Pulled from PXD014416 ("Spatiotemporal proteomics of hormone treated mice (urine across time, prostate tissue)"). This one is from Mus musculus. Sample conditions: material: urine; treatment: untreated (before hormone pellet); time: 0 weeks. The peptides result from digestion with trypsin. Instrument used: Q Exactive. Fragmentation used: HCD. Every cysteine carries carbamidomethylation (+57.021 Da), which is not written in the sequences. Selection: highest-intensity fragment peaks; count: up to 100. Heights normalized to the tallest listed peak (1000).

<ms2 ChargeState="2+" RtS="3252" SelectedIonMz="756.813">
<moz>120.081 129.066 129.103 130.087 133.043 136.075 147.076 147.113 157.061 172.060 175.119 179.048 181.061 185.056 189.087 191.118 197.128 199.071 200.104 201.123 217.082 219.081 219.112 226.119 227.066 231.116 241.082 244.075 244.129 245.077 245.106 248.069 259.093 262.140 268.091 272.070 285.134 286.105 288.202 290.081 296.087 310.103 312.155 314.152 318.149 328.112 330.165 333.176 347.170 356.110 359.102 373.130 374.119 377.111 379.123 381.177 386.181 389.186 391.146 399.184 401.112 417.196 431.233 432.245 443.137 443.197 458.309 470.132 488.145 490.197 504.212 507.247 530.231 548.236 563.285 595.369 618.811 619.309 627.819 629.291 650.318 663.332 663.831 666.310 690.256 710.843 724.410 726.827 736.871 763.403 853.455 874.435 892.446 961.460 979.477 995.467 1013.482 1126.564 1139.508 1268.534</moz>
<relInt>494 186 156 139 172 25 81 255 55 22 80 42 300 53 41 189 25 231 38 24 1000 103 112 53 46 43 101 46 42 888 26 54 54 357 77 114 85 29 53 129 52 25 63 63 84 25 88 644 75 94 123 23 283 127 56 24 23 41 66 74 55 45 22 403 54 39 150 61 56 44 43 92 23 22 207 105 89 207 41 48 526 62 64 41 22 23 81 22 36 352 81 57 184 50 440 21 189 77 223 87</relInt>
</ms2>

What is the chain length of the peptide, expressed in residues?
13 amino acid residues.

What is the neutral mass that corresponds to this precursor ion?
The neutral mass is 1511.611 Da, from (m/z − 1.00728) × 2.

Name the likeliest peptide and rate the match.
DEECSELSMVADK, probability 0.99

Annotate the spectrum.
y_1 (147.113); y_2 (262.140); y_3 (333.176); y_4 (432.245); y_5 (563.285); y_6 (650.318); y_7 (763.403); y_8 (892.446); y_9 (979.477); y_10 (1139.508); b_2 (245.077); b_3 (374.119); y_1-H2O (129.103); y_1-NH3 (130.087); y_2-H2O (244.129); y_8-H2O (874.435); y_9-H2O (961.460); b_2-H2O (227.066); b_3-H2O (356.110); a_2 (217.082); internal LS (201.123); internal SM (219.081); internal MV (231.116); internal EE-H2O (241.082); internal CS (248.069); internal EE (259.093); internal EC-H2O (272.070); internal EC (290.081); internal SEL-H2O (312.155); internal SMV (318.149); internal SEL (330.165); internal ECS-H2O (359.102); internal ECS (377.111); internal SMVA (389.186); internal SELS (417.196); internal LSMV (431.233); internal CSEL (490.197); imm C(cam) (133.043)